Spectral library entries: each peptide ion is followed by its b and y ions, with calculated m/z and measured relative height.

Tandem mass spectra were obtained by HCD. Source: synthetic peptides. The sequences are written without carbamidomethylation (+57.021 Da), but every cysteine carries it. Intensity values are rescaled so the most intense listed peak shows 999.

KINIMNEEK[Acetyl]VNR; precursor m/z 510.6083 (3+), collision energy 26
• [175.119, 130] <y1>
• [242.186, 40] <b2>
• [279.672, 200] <y4++>
• [289.162, 519] <y2>
• [344.193, 40] <y5++>
• [356.229, 110] <b3>
• [388.230, 849] <y3>
• [422.223, 110] <b7++>
• [469.313, 500] <b4>
• [558.336, 999] <y4>
• [571.797, 50] <b9++>
• [600.354, 390] <b5>
• [687.378, 559] <y5>
• [714.397, 230] <b6>
• [816.421, 170] <y6>
• [843.439, 310] <b7>
• [930.464, 190] <y7>
• [972.482, 230] <b8>
• [1142.587, 40] <b9>

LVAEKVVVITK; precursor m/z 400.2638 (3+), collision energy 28
• [147.113, 210] <y1>
• [213.160, 260] <b2>
• [248.160, 450] <y2>
• [284.197, 20] <b3>
• [361.245, 240] <y3>
• [393.776, 380] <y7++>
• [413.239, 10] <b4>
• [458.297, 120] <y8++>
• [460.313, 280] <y4>
• [493.816, 999] <y9++>
• [541.334, 40] <b5>
• [543.350, 500] <y10++>
• [559.381, 440] <y5>
• [640.403, 100] <b6>
• [658.450, 490] <y6>
• [739.471, 100] <b7>
• [786.545, 270] <y7>
• [838.540, 40] <b8>
• [915.587, 70] <y8>
• [986.624, 20] <y9>

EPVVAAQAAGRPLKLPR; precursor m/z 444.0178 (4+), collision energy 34
• [175.119, 60] <y1>
• [272.172, 70] <y2>
• [336.554, 10] <y9+++>
• [360.233, 10] <y10+++>
• [362.247, 20] <y6++>
• [385.256, 40] <y3>
• [425.239, 10] <b4>
• [426.598, 10] <y12+++>
• [468.809, 200] <y8++>
• [496.277, 40] <b5>
• [504.327, 480] <y9++>
• [513.351, 20] <y4>
• [539.846, 999] <y10++>
• [567.314, 20] <b6>
• [603.875, 340] <y11++>
• [639.394, 260] <y12++>
• [674.912, 410] <y13++>
• [723.488, 110] <y6>

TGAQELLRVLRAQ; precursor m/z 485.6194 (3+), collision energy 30
• [147.076, 60] <y1>
• [159.076, 250] <b2>
• [218.114, 10] <y2>
• [230.114, 60] <b3>
• [358.172, 10] <b4>
• [371.738, 30] <y6++>
• [428.280, 60] <y7++>
• [484.822, 120] <y8++>
• [487.299, 20] <y4>
• [549.343, 350] <y9++>
• [586.367, 40] <y5>
• [613.372, 629] <y10++>
• [648.891, 689] <y11++>
• [677.402, 999] <y12++>

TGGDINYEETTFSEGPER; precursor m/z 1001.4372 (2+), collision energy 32
• [159.076, 140] <b2>
• [175.119, 130] <y1>
• [216.098, 140] <b3>
• [331.125, 929] <b4>
• [401.214, 100] <y3>
• [444.209, 160] <b5>
• [458.236, 559] <y4>
• [558.252, 80] <b6>
• [587.278, 130] <y5>
• [674.310, 420] <y6>
• [721.315, 100] <b7>
• [821.379, 290] <y7>
• [850.358, 20] <b8>
• [922.427, 340] <y8>
• [1023.474, 589] <y9>
• [1152.517, 629] <y10>
• [1281.559, 999] <y11>
• [1444.623, 589] <y12>
• [1558.666, 689] <y13>
• [1671.750, 70] <y14>

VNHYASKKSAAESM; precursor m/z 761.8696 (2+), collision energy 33
• [150.058, 180] <y1>
• [237.090, 330] <y2>
• [351.178, 999] <b3>
• [366.133, 80] <y3>
• [514.241, 250] <b4>
• [579.307, 170] <b11++>
• [585.278, 160] <b5>
• [643.828, 340] <b12++>
• [655.314, 769] <y12++>
• [672.310, 100] <b6>
• [687.344, 280] <b13++>
• [712.335, 240] <y13++>
• [723.334, 100] <y7>
• [851.429, 120] <y8>
• [928.500, 70] <b8>
• [938.461, 220] <y9>
• [1009.498, 440] <y10>
• [1086.569, 120] <b10>
• [1172.562, 490] <y11>
• [1309.620, 130] <y12>

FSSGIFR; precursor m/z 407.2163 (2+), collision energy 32
• [175.119, 609] <y1>
• [235.108, 70] <b2>
• [322.187, 70] <y2>
• [435.271, 140] <y3>
• [492.293, 230] <y4>
• [579.325, 999] <y5>
• [666.357, 949] <y6>

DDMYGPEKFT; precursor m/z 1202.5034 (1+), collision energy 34
• [231.061, 350] <b2>
• [267.134, 60] <y2>
• [362.102, 909] <b3>
• [395.229, 999] <y3>
• [524.271, 100] <y4>
• [525.165, 120] <b4>
• [582.186, 320] <b5>
• [621.324, 769] <y5>
• [678.346, 729] <y6>
• [679.239, 60] <b6>
• [808.282, 110] <b7>
• [841.409, 260] <y7>
• [936.377, 70] <b8>
• [972.450, 250] <y8>
• [1083.445, 509] <b9>
• [1087.476, 70] <y9>

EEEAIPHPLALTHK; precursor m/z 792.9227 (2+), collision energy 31
• [147.113, 40] <y1>
• [259.092, 160] <b2>
• [284.172, 110] <y2>
• [385.219, 70] <y3>
• [388.135, 270] <b3>
• [458.772, 50] <y8++>
• [459.172, 350] <b4>
• [498.303, 60] <y4>
• [507.298, 130] <y9++>
• [563.840, 20] <y10++>
• [569.341, 90] <y5>
• [572.256, 50] <b5>
• [599.359, 10] <y11++>
• [663.880, 30] <y12++>
• [682.425, 30] <y6>
• [719.870, 20] <b13++>
• [728.401, 10] <y13++>
• [779.477, 629] <y7>
• [806.368, 30] <b7>
• [916.536, 80] <y8>
• [1013.589, 999] <y9>
• [1087.542, 20] <b10>
• [1126.673, 50] <y10>
• [1197.710, 30] <y11>
• [1200.626, 20] <b11>
• [1301.674, 30] <b12>
• [1326.753, 20] <y12>

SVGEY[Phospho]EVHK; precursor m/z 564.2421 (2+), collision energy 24
• [147.113, 50] <y1>
• [187.108, 470] <b2>
• [244.129, 60] <b3>
• [284.172, 50] <y2>
• [373.172, 30] <b4>
• [378.160, 10] <y5++>
• [383.240, 20] <y3>
• [442.681, 20] <y6++>
• [471.192, 999] <y7++>
• [512.283, 20] <y4>
• [520.726, 120] <y8++>
• [755.312, 110] <y5>
• [884.355, 40] <y6>
• [941.376, 779] <y7>
• [981.371, 30] <b8>

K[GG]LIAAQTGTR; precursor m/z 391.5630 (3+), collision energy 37
• [175.119, 470] <y1>
• [276.167, 130] <y2>
• [333.188, 649] <y3>
• [356.229, 330] <b2>
• [434.236, 999] <y4>
• [469.313, 430] <b3>
• [540.350, 300] <b4>
• [562.294, 200] <y5>
• [611.388, 150] <b5>
• [633.331, 150] <y6>
• [704.369, 180] <y7>

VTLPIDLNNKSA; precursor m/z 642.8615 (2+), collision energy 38
• [177.087, 238] <y2>
• [201.123, 999] <b2>
• [305.182, 238] <y3>
• [381.193, 222] <y7++>
• [411.260, 206] <b4>
• [419.225, 190] <y4>
• [437.735, 32] <y8++>
• [486.261, 349] <y9++>
• [524.344, 32] <b5>
• [533.268, 270] <y5>
• [542.803, 32] <y10++>
• [646.352, 238] <y6>
• [761.379, 491] <y7>
• [874.463, 190] <y8>
• [971.516, 539] <y9>
• [1084.600, 63] <y10>

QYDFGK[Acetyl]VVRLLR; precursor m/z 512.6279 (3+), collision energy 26
• [175.119, 10] <y1>
• [279.198, 20] <y4++>
• [292.129, 20] <b2>
• [328.732, 30] <y5++>
• [378.266, 80] <y6++>
• [463.319, 80] <y7++>
• [491.830, 999] <y8++>
• [565.364, 480] <y9++>
• [622.877, 769] <y10++>
• [704.409, 110] <y11++>